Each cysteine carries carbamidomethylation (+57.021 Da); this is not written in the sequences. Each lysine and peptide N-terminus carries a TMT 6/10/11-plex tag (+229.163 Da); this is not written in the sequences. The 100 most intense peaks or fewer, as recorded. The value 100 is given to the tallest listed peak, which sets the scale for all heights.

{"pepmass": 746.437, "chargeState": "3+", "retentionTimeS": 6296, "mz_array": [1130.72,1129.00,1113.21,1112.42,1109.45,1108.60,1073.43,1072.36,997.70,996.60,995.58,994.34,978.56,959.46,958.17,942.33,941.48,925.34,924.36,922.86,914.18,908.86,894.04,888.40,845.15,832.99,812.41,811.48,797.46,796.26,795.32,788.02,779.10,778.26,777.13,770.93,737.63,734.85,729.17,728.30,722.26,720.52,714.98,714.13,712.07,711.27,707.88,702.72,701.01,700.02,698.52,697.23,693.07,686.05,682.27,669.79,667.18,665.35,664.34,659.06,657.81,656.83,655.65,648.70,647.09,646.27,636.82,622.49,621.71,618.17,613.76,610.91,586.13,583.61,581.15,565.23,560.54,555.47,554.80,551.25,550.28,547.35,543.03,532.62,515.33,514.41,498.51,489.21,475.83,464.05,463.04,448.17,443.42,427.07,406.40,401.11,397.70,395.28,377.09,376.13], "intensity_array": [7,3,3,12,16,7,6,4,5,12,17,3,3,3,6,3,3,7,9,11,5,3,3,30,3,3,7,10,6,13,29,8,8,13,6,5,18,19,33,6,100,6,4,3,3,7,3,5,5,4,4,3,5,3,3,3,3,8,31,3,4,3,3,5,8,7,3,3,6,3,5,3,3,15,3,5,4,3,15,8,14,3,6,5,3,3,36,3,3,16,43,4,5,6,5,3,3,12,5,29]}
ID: ILEIILALGNYMNSSK
P(correct): 99%
Alternatives: n/a
Modifications: only the fixed ones | Elemental formula: C96[13C]8H175N21[15N]2O28S | Monoisotopic mass: 2236.2907 Da | Bond coverage: 9 of 15 | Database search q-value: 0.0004 | Protein: Formin-like protein 2 (FMNL2, Q96PY5) | Stretches of unproven order: I1-I5, L6-A7, N10-Y11
Fragment ions:
- 376.13: y1
- 377.09: y1 isotope
- 463.04: y2 or b6^2
- 498.51: b7^2
- 550.28: y3
- 554.80: b8^2
- 583.61: b9^2
- 646.27: y4-H2O
- 664.34: y4
- 665.35: y4 isotope
- 722.26: b11^2
- 778.26: y5-NH3 or b12-H2O^2
- 795.32: y5
- 796.26: y5 isotope
- 811.48: b5
- 812.41: b5 isotope
- 888.40: b14^2
- 995.58: b7
- 996.60: b7 isotope
- 1072.36: y7
- 1108.60: b8
- 1112.42: y8-NH3

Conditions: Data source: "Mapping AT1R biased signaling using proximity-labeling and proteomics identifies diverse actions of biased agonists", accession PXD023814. The sample was taken from Homo sapiens. Experimental condition: material: cells (streptavidin-enriched proximity-labeled proteins); genotype: doxycycline-inducible AT1R-APEX overexpression; extract: biotin-streptavidin enrichment; method: TMT multiplexed labeling, Orbitrap. The protease used was trypsin. The fragments were produced by CID. Expect fragment mass errors of up to 0.5 m/z.